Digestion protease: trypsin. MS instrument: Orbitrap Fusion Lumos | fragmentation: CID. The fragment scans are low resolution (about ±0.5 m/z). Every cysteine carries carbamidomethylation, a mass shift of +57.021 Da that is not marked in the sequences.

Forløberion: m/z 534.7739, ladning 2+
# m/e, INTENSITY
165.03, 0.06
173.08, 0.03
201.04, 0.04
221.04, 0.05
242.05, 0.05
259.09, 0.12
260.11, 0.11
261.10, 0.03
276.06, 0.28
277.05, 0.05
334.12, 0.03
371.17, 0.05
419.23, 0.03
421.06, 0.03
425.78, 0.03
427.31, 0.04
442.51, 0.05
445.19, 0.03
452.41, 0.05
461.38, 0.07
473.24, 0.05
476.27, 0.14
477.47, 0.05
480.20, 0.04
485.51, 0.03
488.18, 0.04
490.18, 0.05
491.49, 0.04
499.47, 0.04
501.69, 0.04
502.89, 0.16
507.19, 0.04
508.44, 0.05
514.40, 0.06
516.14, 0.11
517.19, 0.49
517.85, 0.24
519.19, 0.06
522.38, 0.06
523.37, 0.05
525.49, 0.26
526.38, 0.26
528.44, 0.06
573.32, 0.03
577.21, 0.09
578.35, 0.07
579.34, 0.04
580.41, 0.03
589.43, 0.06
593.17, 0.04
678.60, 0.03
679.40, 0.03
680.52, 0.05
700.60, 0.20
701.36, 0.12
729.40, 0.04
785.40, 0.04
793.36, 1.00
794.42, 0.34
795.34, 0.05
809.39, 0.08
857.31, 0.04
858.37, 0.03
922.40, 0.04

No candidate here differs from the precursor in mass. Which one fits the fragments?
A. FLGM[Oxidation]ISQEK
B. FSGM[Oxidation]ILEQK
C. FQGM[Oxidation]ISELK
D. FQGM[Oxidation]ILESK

It's C: FQGM[Oxidation]ISELK.

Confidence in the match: almost certain
Labelled peaks: 259.09 is b2-NH3 | 276.06 is b2 | 371.17 is y3-H2O | 476.27 is y4 | 480.20 is b4 | 525.49 is precursor-H2O++ | 589.43 is y5 | 593.17 is b5 | 793.36 is y7 | 794.42 is y7 isotope | 809.39 is b7 | 922.40 is b8